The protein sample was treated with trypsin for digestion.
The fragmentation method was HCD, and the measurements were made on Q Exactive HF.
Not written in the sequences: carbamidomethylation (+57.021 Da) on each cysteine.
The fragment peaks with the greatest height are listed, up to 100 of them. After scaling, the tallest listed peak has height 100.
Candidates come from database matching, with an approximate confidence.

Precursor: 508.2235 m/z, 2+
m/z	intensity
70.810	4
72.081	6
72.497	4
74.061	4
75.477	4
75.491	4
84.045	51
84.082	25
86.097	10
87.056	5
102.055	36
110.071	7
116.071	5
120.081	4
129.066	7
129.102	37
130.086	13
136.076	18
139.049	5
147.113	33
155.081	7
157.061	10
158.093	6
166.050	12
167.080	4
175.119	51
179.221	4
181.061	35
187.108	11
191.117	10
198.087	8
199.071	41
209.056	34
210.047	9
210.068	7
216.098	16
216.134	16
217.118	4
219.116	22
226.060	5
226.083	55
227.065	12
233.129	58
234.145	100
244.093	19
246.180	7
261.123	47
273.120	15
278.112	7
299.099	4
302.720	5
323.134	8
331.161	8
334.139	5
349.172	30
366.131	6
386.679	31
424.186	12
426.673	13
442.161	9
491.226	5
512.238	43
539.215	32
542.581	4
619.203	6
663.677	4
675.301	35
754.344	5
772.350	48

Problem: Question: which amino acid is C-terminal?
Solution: Lysine (K)

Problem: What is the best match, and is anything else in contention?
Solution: ENPYYDSK
Confidence in the match: 0.99
Not ruled out: none

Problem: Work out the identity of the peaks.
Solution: {"84.045": "imm(E-H2O)", "84.082": "imm(K-NH3)", "87.056": "imm(N)", "102.055": "a1", "129.102": "y1-H2O", "130.086": "y1-NH3", "136.076": "imm(Y)", "147.113": "y1", "216.098": "a2", "216.134": "y2-H2O", "217.118": "y2-NH3", "226.083": "b2-H2O", "227.065": "b2-NH3", "233.129": "int PY-CO", "234.145": "y2", "244.093": "b2", "261.123": "int PY", "323.134": "b3-H2O", "331.161": "y3-H2O", "349.172": "y3", "366.131": "int YDS", "386.679": "y6^2+", "424.186": "int PYY", "442.161": "int YYD", "512.238": "y4", "539.215": "int PYYD", "675.301": "y5", "754.344": "y6-H2O", "772.350": "y6"}

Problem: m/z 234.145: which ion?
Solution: m/z 234.145 corresponds to y2, i.e. the last 2 residues (SK), charge 1+.

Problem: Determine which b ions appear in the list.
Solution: b2.

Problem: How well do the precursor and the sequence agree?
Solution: Calculated m/z 508.2220 implies an error of +3.0 ppm.

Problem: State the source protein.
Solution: Probable clathrin heavy chain 1 (chc-1, P34574, Caenorhabditis elegans), residues 898 to 905.